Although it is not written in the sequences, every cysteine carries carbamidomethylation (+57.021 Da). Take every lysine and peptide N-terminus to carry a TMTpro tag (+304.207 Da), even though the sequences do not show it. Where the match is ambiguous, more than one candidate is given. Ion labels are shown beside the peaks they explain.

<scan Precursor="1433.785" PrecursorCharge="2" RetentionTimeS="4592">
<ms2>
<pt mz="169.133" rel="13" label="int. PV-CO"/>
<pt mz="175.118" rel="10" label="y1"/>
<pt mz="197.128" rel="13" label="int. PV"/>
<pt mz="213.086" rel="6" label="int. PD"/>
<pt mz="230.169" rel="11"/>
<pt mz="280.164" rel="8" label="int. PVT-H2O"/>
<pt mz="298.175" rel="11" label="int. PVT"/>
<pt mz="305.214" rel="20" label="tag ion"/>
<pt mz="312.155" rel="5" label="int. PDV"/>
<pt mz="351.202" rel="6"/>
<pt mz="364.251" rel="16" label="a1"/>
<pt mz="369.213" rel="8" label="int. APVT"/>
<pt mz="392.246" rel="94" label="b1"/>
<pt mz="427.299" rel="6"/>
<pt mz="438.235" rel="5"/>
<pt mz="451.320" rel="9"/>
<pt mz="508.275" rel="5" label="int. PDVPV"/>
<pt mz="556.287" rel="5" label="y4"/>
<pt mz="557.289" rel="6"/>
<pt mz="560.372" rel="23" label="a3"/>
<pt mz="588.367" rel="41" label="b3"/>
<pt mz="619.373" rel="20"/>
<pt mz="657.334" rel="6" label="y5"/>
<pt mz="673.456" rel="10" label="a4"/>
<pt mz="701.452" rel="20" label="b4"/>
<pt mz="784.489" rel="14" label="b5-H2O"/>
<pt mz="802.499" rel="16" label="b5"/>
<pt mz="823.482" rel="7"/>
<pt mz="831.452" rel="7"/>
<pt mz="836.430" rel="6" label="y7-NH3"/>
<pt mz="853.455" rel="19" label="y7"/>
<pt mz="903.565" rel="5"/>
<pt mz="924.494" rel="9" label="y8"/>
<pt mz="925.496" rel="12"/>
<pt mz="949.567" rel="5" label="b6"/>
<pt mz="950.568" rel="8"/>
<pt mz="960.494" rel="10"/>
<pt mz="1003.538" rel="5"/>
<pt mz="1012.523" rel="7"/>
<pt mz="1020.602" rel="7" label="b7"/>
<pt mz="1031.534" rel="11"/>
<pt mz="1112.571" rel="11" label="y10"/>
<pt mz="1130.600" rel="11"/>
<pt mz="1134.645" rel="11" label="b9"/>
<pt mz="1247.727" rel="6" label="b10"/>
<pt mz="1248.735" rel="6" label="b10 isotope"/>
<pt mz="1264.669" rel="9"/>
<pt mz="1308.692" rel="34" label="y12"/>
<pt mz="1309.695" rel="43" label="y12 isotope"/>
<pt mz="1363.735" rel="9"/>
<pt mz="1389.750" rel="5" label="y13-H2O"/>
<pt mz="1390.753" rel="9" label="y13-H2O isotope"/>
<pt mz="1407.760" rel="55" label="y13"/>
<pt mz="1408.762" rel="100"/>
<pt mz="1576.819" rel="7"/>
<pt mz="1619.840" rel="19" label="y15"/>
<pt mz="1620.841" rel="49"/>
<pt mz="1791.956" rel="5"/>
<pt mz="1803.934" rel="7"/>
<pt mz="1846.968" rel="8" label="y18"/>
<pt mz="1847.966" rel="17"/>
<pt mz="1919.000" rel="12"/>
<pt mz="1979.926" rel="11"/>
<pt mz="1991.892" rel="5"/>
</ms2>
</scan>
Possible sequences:
1. SPVLTFAGGLPDVPVTSAPVTAFYR | very high, 99%
Modifications: only the fixed ones
Calculated mass: 2865.5601 Da
Share of listed intensity explained: 61%
Backbone bonds with an ion: 16 of 24
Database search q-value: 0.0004
From protein: Growth arrest-specific protein 6 (GAS6, Q14393)
Species: Homo sapiens

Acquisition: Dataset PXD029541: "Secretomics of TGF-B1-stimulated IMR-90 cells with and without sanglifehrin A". The sample analysed here came from Homo sapiens. The proteins were cleaved with trypsin.